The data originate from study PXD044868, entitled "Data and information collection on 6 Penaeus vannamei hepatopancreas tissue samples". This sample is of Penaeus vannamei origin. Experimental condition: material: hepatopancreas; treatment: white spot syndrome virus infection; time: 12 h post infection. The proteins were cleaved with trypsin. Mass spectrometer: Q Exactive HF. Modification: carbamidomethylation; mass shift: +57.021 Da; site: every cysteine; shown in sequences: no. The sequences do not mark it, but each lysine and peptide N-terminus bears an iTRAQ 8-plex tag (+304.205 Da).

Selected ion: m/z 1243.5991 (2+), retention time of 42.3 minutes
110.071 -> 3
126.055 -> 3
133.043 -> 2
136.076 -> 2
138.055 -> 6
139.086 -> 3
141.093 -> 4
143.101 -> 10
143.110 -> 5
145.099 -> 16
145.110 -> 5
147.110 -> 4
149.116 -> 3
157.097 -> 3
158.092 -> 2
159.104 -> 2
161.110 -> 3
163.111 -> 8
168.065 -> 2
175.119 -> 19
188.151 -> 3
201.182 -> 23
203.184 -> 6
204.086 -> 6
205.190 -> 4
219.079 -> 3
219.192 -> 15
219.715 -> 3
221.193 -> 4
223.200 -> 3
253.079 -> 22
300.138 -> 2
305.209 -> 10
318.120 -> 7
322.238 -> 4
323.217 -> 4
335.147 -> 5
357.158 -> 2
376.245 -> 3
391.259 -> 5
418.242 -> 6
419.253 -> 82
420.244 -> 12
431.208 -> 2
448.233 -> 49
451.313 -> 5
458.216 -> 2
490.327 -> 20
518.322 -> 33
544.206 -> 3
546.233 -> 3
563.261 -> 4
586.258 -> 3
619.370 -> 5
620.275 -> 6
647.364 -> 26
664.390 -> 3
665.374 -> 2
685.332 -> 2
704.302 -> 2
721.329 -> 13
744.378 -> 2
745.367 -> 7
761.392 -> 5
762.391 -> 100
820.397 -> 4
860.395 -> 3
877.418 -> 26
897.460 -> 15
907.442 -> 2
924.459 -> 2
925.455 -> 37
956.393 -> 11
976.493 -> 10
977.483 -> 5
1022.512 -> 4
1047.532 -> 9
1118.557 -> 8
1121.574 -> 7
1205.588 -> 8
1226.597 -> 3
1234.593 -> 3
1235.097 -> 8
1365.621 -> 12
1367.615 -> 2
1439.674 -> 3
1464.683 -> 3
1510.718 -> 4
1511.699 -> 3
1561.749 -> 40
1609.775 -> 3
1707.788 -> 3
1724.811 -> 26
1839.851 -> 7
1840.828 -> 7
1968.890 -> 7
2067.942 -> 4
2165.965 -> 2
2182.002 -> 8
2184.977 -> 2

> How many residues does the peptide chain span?
Residue count: 20.

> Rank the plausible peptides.
NVEDYPVCSAAVGVTGDICR
Confidence in the match: almost certain, 99%

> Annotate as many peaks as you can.
b4 762.391, b1 419.253, y3 448.233, y15 1561.749, b5 925.455, b2 518.322, y16 1724.811, y8 877.418, b3 647.364, a2 490.327, y1 175.119, a5 897.460, y6 721.329, y13 1365.621, y9 976.493, y10 1047.532, y11 1118.557, parent-NH3^2 1235.097, y12 1205.588, y2-NH3 318.120, b4-NH3 745.367, y17 1839.851, y18 1968.890, b7 1121.574, y5 620.275, y2 335.147, a1 391.259, a3 619.370, y4 563.261, b6 1022.512, b11 1510.718, y19 2067.942, y7 820.397, b12 1609.775, y8-NH3 860.395, parent-H2O^2 1234.593, y14 1464.683, y4-NH3 546.233, int. VG 157.097, b10 1439.674, y16-NH3 1707.788, b4-H2O 744.378, imm. C(cam) 133.043, y3-NH3 431.208, imm. Y 136.076, b5-H2O 907.442, int. PVC 357.158, y1-NH3 158.092, y6-NH3 704.302

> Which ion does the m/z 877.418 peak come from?
m/z: 877.418 | Ion: y8 | Description: the last 8 residues (GVTGDICR), charge 1+

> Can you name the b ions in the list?
b1, b2, b3, b4, b5, b6, b7, b10, b11 and b12.

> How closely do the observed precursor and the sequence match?
From the calculated m/z, 1243.6015, an error of -1.9 ppm follows.

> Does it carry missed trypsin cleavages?
None.